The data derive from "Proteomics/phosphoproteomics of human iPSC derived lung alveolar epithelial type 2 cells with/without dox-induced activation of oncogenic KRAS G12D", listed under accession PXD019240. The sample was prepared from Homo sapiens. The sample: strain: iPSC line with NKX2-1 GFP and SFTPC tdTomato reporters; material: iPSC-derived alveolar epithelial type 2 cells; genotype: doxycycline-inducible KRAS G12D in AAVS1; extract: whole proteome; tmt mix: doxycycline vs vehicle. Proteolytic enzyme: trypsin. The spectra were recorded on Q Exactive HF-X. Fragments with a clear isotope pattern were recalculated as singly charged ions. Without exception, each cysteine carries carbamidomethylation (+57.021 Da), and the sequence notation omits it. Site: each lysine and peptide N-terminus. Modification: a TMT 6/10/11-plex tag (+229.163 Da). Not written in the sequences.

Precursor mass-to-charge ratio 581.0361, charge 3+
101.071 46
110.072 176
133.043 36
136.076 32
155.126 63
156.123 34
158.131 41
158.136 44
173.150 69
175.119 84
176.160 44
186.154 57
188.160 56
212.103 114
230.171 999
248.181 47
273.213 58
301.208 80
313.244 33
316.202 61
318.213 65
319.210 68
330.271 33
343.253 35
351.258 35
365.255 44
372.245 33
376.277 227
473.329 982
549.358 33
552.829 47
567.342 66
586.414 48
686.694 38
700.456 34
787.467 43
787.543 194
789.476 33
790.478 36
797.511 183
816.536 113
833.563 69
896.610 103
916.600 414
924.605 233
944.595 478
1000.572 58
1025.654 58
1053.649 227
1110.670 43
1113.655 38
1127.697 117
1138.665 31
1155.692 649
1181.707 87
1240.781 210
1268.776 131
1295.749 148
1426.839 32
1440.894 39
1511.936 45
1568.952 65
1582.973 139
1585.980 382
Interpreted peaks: {"376.277": "y1", "473.329": "y2", "586.414": "y3", "700.456": "y4", "797.511": "y5", "1440.894": "y9", "301.208": "b1", "372.245": "b2", "365.255": "b3++", "816.536": "b4", "944.595": "b5", "1155.692": "b7", "1268.776": "b8", "1138.665": "b7-NH3", "273.213": "a1", "916.600": "a5", "1127.697": "a7", "1240.781": "a8", "101.071": "Imm-Q", "230.171": "intact tag"}
Leading candidate: AAKSQPNIPK
Certainty: very high
PTMs: only the fixed ones; Elemental formula: C70[13C]12H140N17[15N]3O20; Calculated monoisotopic mass: 1740.0866 Da; Intensity explained: 59%; Backbone bonds with an ion: 9 of 9; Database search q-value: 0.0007; Protein match: 7-dehydrocholesterol reductase (DHCR7, Q9UBM7); Residues: 2-11; Taxon: Homo sapiens; Observed mass: 1740.086 Da